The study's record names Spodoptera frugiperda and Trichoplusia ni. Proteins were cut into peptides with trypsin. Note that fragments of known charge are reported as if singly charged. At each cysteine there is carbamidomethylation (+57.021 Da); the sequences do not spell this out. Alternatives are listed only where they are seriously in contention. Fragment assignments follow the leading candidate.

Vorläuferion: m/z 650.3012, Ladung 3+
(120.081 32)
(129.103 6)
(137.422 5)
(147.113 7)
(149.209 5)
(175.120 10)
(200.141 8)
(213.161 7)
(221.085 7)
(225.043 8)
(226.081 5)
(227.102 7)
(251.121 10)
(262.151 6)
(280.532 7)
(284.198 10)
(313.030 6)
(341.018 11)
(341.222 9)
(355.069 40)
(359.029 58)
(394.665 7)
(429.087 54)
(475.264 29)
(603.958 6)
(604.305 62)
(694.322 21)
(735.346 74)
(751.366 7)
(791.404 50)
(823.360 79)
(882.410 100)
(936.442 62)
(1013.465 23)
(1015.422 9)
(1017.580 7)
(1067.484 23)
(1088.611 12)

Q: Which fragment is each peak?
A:
| m/z | ion |
|---|---|
| 175.120 | y1 +R |
| 262.151 | y2 +S |
| 475.264 | y4 +NV |
| 604.305 | y5 +E |
| 735.346 | y6 +M |
| 882.410 | y7 +F |
| 1013.465 | y8 +M |
| 694.322 | b6 |
| 823.360 | b7 +E |
| 936.442 | b8 +I |
| 1067.484 | b9 +M |
| 120.081 | imm(F) |

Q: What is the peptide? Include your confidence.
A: GEQHLEEIMFMENVSR
Confidence in the match: confident, 99%
Competing matches: n/a

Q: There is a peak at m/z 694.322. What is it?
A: The ion at m/z 694.322 is b6, corresponding to the first 6 residues (GEQHLE), charge 1+.